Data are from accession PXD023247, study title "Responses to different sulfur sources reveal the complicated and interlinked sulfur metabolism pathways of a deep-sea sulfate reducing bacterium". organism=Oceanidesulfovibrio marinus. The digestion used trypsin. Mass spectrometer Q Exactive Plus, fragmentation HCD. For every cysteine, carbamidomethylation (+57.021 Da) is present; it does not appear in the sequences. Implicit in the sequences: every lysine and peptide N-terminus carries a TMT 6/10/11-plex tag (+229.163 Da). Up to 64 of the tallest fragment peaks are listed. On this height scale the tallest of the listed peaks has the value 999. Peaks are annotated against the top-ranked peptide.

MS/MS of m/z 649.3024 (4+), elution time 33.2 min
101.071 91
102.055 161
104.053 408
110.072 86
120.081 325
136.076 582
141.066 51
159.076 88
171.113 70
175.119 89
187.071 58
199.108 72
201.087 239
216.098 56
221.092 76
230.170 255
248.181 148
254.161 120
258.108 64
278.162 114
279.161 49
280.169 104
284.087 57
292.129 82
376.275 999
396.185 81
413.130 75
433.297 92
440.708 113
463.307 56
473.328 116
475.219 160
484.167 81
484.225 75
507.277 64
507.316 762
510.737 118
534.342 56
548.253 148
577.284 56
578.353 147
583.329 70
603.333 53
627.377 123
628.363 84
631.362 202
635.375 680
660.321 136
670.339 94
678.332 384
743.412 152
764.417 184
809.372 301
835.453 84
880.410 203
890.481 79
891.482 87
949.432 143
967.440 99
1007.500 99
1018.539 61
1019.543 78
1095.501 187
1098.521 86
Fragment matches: {"376.28": "y1 +K", "507.32": "y2 +M", "254.16": "y2++", "578.35": "y3 +A", "635.38": "y4 +G", "764.42": "y5 +E", "835.45": "y6 +A", "1007.50": "y8 +GD", "577.28": "b3 +MES", "678.33": "b4 +T", "809.37": "b5 +M", "880.41": "b6 +A", "967.44": "b7 +S", "1095.50": "b9 +AG", "660.32": "b4-H2O", "949.43": "b7-H2O", "141.07": "internal-AS-H2O", "159.08": "internal-AS", "187.07": "internal-EG", "201.09": "internal-AE", "216.10": "internal-SAG", "221.09": "internal-GY", "258.11": "internal-AEG", "292.13": "internal-AGY", "102.06": "Imm-E", "104.05": "Imm-M", "136.08": "Imm-Y", "230.17": "whole tag"}
Candidates, best first: {"MESTMASAGYAEEGDAEGAMK": "high"}
Calculated mass: 2593.1752 Da; Mass error: +2.0 ppm; Bond coverage: 13 of 20; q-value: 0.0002